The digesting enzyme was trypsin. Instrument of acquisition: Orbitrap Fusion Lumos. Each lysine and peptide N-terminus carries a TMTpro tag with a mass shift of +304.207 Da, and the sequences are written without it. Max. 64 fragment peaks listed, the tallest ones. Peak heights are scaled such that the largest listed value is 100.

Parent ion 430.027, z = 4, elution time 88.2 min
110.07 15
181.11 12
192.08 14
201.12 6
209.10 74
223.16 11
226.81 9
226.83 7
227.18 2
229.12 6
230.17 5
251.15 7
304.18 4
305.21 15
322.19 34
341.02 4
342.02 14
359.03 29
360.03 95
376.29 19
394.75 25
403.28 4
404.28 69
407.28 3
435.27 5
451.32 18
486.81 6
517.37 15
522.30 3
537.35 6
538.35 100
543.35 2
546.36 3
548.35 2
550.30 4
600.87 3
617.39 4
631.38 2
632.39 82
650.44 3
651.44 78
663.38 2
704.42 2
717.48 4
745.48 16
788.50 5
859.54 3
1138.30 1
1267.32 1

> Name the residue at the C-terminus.
Lysine, symbol K.

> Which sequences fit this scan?
VLDLIAHISK (confidence 0.99)

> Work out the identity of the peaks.
imm. H (110.07), AH-CO internal (181.11), IS internal (201.12), AH internal (209.10), HI-CO internal (223.16), LI internal (227.18), LD internal (229.12), HI internal (251.15), cleaved tag (305.21), IAH internal (322.19), a1+ (376.29), y4++ (394.75), b1+ (404.28), LIAH internal (435.27), y1+ (451.32), y6++ (486.81), b2+ (517.37), y2+ (538.35), y7++ (543.35), y8++ (600.87), b3+ (632.39), y3+ (651.44), a4+ (717.48), b4+ (745.48), y4+ (788.50), y5+ (859.54)

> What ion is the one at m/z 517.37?
Identity of m/z 517.37: b2+ - the first 2 residues (VL), charge 1+.